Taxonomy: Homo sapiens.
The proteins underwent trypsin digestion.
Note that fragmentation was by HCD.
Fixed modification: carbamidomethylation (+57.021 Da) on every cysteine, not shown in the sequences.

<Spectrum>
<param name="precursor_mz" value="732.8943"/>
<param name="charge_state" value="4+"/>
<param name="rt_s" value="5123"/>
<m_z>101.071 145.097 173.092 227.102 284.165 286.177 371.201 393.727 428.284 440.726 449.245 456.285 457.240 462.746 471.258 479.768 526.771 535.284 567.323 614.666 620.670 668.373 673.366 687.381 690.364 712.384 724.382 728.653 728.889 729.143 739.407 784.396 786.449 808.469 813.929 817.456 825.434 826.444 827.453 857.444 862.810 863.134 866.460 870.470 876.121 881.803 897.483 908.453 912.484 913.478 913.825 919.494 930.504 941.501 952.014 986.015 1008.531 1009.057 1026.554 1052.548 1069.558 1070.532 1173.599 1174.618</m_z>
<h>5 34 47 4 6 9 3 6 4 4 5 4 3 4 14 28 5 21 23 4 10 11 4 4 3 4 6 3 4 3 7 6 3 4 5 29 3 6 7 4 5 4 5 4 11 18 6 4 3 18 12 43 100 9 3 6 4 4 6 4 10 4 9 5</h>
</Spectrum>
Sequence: TALGLKENNQPEPLHLFLSSATPVHSK
Probability: 0.99
Next best: none close
Modified residues: none; Elemental formula: C131H210N36O40; Explained intensity: 75%; Order not fixed by the main ion series: T1-A2, K6-N8, P11-E12, P13-L14, H15-F17, P23-V24, H25-K27
Assigned peaks:
immonium Q: 101.071
a2+: 145.097
b2+: 173.092
int PE: 227.102
y5++: 284.165
b3+: 286.177
y3+: 371.201
a5+: 428.284
b5+: 456.285
y9++: 457.240
b9-NH3++: 462.746
b9++: 471.258
b10-NH3++: 526.771
b10++: 535.284
y5+: 567.323
y17+++: 620.670
y6+: 668.373
int PEPLHL: 687.381
y13++: 712.384
y7+: 739.407
y15++: 817.456
y8+: 826.444
b8+: 827.453
y23+++: 862.810
y24+++: 881.803
y9+: 913.478
y25+++: 919.494
y17++: 930.504
b9+: 941.501
b17++: 952.014
y18-NH3++: 986.015
b18++: 1008.531
y10+: 1026.554
b10-NH3+: 1052.548
b10+: 1069.558